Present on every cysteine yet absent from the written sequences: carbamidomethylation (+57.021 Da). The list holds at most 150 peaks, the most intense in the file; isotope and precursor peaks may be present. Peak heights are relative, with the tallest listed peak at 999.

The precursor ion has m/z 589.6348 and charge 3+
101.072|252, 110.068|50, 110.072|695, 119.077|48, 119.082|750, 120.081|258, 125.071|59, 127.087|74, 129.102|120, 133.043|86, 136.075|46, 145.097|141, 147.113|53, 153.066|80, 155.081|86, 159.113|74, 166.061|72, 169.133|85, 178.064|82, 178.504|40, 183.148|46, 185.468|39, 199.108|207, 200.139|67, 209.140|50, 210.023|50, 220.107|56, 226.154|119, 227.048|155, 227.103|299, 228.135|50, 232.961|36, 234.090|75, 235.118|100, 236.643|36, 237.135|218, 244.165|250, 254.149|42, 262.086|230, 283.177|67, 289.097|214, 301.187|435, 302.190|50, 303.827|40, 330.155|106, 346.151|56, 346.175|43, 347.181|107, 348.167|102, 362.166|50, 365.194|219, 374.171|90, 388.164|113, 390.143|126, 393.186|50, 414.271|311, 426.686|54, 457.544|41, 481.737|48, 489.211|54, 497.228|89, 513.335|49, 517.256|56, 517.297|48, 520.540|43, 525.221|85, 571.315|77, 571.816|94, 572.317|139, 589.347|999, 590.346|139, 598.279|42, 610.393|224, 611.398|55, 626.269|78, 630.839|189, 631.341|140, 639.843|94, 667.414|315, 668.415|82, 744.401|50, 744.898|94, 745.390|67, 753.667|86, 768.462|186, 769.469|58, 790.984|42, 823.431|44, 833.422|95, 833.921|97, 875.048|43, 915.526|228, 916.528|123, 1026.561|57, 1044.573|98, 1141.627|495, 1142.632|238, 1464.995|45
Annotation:
y1 +K: 147.11
y2 +P: 244.17
y3 +G: 301.19
y4 +L: 414.27
y5 +V: 513.34
y6 +P: 610.39
y7 +G: 667.41
y8 +T: 768.46
y9 +F: 915.53
y10 +E: 1044.57
y11 +P: 1141.63
y11^2+: 571.32
y12^2+ +H: 639.84
y15^2+ +CQV: 833.42
b2 +TC: 262.09
b3 +Q: 390.14
b4 +V: 489.21
b5 +H: 626.27
b6^2+ +P: 362.17
b7^2+ +E: 426.69
y1-H2O: 129.10
y2-H2O: 226.15
y3-H2O: 283.18
y10-H2O: 1026.56
y12-H2O^2+: 630.84
y14-H2O^2+: 744.40
y14-NH3^2+: 744.90
a2: 234.09
a5: 598.28
int. GP-CO: 127.09
int. GP: 155.08
int. PE-CO: 199.11
int. QV-CO: 200.14
int. VH-CO: 209.14
int. PE: 227.10
int. QV: 228.14
int. HP: 235.12
int. VH: 237.14
int. GPV: 254.15
int. CQ: 289.10
int. QVH: 365.19
int. PEF: 374.17
int. CQV: 388.16
int. CQVH: 525.22
imm. Q: 101.07
imm. H: 110.07
imm. F: 120.08
imm. C(cam): 133.04
y3 iso1: 302.19
y11^2+ iso1: 571.82
y6 iso1: 611.40
y12-H2O^2+ iso1: 631.34
y7 iso1: 668.42
y8 iso1: 769.47
y15^2+ iso1: 833.92
y9 iso1: 916.53
y11 iso1: 1142.63
Possible peptides: {"TCQVHPEFTGPVLGPK": 0.99}
Mods: only the fixed ones; Formula: C79H123N21O23S; Calculated mass: 1765.8821 Da; Bonds covered: 15 of 15; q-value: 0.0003; Neutral mass: 1765.883 Da; Order not shown by the fragments: none

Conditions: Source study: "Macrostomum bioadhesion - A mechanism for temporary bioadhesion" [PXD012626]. Sampled organism(s): Macrostomum lignano. Experimental condition: strain: DV1. Protease for the digest: trypsin. Mass spectrometer: Q Exactive. Fragmentation method: HCD.